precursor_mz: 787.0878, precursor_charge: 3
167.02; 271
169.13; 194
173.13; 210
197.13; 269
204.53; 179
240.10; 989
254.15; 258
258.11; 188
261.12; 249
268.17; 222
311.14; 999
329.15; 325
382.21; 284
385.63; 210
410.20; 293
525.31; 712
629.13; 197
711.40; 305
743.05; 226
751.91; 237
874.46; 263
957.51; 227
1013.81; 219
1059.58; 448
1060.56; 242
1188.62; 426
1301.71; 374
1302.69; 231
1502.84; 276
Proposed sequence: EQAVYPVASLIEGKYWPPVGR
Match probability: 90%
Molecular formula: C111H167N27O30 | Mass error: +1.8 ppm | Explained intensity: 71% | Backbone bonds with an ion: 8 of 20 | Order not fixed by the main ion series: E1-Q2, V4-L10, G13-K14, P17-R21
Assigned peaks: 525.31 [y5], 711.40 [y6], 874.46 [y7], 1059.58 [y9], 1188.62 [y10], 1301.71 [y11], 258.11 [b2], 329.15 [b3], 957.51 [y17-H2O(2+)], 240.10 [b2-H2O], 311.14 [b3-H2O], 410.20 [b4-H2O], 169.13 [internal-PV-CO], 197.13 [internal-PV], 254.15 [internal-PVG], 261.12 [internal-YP], 268.17 [internal-PVA]

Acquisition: Peptides were produced with trypsin as the protease. MS instrument: Q Exactive | fragmentation: HCD.